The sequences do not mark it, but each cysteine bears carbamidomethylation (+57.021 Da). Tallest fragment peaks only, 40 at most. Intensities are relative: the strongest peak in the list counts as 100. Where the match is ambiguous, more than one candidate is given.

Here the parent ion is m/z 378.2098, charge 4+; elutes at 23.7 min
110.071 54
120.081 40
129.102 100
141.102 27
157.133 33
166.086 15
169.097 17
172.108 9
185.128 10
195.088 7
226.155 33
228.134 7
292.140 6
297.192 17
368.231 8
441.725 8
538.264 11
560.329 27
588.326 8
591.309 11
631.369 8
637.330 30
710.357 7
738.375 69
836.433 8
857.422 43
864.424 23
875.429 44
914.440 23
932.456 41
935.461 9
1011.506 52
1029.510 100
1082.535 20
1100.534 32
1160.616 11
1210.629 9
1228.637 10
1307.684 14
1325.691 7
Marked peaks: [(166.086, "y1+"), (538.264, "y4+"), (637.330, "y5+"), (738.375, "y6+"), (875.429, "y7+"), (932.456, "y8+"), (1029.510, "y9+"), (1100.534, "y10+"), (1228.637, "y11+"), (1325.691, "y12+"), (185.128, "b2+"), (857.422, "y7-H2O+"), (914.440, "y8-H2O+"), (1011.506, "y9-H2O+"), (1082.535, "y10-H2O+"), (1210.629, "y11-H2O+"), (1307.684, "y12-H2O+"), (157.133, "a2+"), (141.102, "internal-AP-CO"), (169.097, "internal-AP"), (195.088, "internal-GH"), (226.155, "internal-PK"), (292.140, "internal-PGH"), (297.192, "internal-APK"), (368.231, "internal-APKA"), (588.326, "internal-PKAPGH"), (110.071, "imm H"), (120.081, "imm F")]
Peptide candidates:
1. IAPKAPGHTVRSEF - confident, 99%
Monoisotopic mass: 1508.8100 Da; Precursor error: +0.1 ppm; Share of listed intensity explained: 77%; Backbone bonds with an ion: 10 of 13; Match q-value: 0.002; Protein: Ketol-acid reductoisomerase (NADP(+)) (ilvC, Q9HVA2); Residues: 127-140; Species: Pseudomonas aeruginosa; Neutral mass: 1508.810 Da

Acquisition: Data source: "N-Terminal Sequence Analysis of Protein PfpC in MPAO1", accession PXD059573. The sample was sourced from Pseudomonas aeruginosa PAO1. A Coomassie-stained gel band of the protein PfpC from Pseudomonas aeruginosa MPAO1 was digested in-gel and analysed by LC-MS/MS. The aim was to map its N-terminal sequence and detect its degradation. Sample details: strain: MPAO1; extract: in-gel protease digest. Proteolysis was carried out with chymotrypsin. MS/MS acquired on Q Exactive HF.